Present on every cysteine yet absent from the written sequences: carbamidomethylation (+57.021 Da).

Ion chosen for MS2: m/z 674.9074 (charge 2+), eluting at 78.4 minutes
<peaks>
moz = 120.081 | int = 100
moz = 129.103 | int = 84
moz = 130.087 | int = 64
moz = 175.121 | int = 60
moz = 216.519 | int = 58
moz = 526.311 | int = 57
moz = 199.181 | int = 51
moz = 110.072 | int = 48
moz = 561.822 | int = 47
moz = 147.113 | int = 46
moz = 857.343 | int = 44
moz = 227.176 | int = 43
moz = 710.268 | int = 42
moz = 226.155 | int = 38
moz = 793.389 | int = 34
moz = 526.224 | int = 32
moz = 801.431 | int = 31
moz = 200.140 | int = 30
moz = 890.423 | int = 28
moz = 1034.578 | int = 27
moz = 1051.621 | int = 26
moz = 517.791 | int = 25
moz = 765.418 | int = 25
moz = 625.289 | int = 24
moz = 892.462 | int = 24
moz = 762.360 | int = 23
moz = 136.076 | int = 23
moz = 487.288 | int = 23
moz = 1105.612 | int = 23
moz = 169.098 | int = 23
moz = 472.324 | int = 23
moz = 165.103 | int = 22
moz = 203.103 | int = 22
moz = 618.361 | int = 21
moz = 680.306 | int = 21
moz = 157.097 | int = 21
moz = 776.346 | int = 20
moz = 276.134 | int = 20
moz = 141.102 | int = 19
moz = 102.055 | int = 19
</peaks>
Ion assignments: 175.121 = y1 +R, 1051.621 = y9, 526.311 = y9^2+, 561.822 = y10^2+ +A, 618.361 = y11^2+ +I, 227.176 = b2 +II, 1034.578 = y9-17, 517.791 = y9-17^2+, 1105.612 = y10-17, 199.181 = a2, 102.055 = imm(E)
Leading candidate: IIAPANLERPVR - 0.90
Mods: none; Theoretical neutral mass: 1347.7987 Da; Mass error: +1.2 ppm; From protein: Abl interactor 2 (ABI2, Q9NYB9); Position in protein: 124-135; Residues the ladder does not order: P4-V11

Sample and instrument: Material from Homo sapiens was analysed. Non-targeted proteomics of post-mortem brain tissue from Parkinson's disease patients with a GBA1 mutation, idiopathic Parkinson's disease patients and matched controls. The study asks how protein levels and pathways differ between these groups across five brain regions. Digestion was done with trypsin. Recorded with HCD fragmentation (instrument: Q Exactive HF).